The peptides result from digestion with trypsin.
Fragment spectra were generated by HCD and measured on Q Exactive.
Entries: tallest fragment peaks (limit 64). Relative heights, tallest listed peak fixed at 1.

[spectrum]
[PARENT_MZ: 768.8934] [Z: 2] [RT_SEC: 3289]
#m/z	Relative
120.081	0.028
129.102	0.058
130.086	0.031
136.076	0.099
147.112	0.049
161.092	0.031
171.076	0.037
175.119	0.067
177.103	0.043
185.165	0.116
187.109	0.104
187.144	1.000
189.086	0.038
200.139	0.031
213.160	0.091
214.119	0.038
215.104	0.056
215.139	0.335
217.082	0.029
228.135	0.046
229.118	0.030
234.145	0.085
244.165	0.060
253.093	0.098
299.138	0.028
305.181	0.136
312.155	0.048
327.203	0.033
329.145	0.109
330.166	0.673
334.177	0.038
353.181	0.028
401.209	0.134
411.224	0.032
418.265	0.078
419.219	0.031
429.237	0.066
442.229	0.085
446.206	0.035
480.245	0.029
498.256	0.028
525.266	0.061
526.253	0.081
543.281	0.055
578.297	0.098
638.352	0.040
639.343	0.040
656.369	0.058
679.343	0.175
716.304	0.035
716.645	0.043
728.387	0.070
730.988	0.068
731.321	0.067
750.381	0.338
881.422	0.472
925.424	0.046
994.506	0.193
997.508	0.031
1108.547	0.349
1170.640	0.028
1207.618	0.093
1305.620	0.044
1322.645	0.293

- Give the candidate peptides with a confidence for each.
  #1 TIDVNLMATC(cam)IASK (0.99)

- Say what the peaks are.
  y1-H2O (129.102), y1-NH3 (130.086), y1 (147.112), int. DV-CO (187.109), a2 (187.144), int. NL-CO (200.139), int. VN (214.119), int. DV (215.104), b2 (215.139), int. NL (228.135), int. ID (229.118), y2 (234.145), y3 (305.181), b3-H2O (312.155), int. VNL (327.203), int. DVN (329.145), b3 (330.166), b4-H2O (411.224), y4 (418.265), b4 (429.237), int. IDVN (442.229), int. ATC(cam)I (446.206), b5-H2O (525.266), b5-NH3 (526.253), b5 (543.281), y5 (578.297), b6-H2O (638.352), y6 (679.343), y7 (750.381), y8 (881.422), y9 (994.506), y10 (1108.547), y11 (1207.618), y12-NH3 (1305.620), y12 (1322.645)

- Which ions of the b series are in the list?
  b2, b3, b4 and b5.

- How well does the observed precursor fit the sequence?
  We calculate m/z 768.8917, so the error is +2.3 ppm.